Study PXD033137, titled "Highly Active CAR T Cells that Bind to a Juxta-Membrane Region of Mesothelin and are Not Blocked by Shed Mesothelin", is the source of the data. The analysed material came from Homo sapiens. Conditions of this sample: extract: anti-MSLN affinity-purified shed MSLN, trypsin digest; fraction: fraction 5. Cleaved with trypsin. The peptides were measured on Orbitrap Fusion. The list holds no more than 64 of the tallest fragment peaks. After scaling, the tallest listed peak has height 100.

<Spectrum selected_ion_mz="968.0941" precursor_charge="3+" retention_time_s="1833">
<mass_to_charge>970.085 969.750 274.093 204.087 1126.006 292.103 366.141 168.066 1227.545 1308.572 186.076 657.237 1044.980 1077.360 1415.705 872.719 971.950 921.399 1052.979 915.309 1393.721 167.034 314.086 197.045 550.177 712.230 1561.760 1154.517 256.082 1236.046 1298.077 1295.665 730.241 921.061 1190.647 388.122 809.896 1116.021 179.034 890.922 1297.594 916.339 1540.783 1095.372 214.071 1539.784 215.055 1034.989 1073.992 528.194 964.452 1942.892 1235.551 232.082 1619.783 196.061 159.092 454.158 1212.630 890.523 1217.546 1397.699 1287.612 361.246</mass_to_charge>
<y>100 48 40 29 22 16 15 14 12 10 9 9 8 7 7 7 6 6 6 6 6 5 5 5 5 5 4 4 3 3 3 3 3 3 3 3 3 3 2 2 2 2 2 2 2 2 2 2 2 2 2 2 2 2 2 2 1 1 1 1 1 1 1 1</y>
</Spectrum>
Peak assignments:
mz,ion
159.092,imm(W)
168.066,HexNAc-2H2O oxonium
186.076,HexNAc-H2O oxonium
204.087,HexNAc oxonium
361.246,y3
366.141,HexHexNAc oxonium
528.194,Hex2HexNAc oxonium
890.523,y8
1190.647,Y0
1393.721,Y1
1539.784,Y1+Fuc
1540.783,Y1+Fuc iso1
Call: WNVTSLETLK with an N-glycan of about 1712 Da, composition not settled, probable